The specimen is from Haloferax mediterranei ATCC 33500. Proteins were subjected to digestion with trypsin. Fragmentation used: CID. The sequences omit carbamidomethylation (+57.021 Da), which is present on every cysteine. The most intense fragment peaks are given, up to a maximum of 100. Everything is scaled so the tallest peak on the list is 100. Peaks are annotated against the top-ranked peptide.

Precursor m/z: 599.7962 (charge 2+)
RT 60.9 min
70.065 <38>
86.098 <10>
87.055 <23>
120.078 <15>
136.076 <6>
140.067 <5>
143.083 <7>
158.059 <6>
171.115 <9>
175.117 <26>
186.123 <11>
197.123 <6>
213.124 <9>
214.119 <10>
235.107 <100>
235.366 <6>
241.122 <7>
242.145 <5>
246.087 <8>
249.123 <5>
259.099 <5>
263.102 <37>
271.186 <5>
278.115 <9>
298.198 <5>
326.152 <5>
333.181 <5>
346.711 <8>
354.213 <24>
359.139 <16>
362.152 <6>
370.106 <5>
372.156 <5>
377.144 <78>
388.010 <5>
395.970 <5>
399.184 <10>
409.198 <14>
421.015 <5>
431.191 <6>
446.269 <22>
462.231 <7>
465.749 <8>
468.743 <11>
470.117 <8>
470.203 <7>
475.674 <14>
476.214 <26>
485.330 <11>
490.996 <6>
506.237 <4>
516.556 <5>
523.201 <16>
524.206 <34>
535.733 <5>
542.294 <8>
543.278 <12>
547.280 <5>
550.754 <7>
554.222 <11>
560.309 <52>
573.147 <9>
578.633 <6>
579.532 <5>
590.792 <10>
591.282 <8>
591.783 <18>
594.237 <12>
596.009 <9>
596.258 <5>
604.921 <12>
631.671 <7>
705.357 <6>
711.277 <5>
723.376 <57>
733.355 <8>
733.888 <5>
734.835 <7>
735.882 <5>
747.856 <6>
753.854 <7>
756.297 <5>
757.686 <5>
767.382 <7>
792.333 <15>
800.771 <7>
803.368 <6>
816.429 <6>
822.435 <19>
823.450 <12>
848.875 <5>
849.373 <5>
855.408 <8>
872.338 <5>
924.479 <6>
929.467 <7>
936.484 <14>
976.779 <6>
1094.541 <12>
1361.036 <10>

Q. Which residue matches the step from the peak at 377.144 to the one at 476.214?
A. They sit 99.070 apart, and that matches valine (V) (residue mass 99.068).

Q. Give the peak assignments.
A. a2 235.107 | b3 377.144 | y6 723.376 | y5 560.309 | b2 263.102 | y1 175.117 | b4 476.214 | imm(N) 87.055 | y4 446.269 | y7 822.435 | b3-H2O 359.139 | imm(F) 120.078 | y8 936.484 | y5-NH3 543.278 | internal-NV-CO 186.123 | y8(2+) 468.743 | imm(L/I) 86.098 | internal-NV 214.119 | precursor-H2O(2+) 590.792 | y5-H2O 542.294 | precursor-NH3(2+) 591.282 | imm(Y) 136.076 | y6-H2O 705.357 | b7-NH3 849.373 | y3 333.181

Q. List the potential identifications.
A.
  DFNVYNLGTR (confidence 0.99)

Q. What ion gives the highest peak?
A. Peak at m/z 235.107, assigned a2: the first 2 residues (DF), charge 1+, minus CO.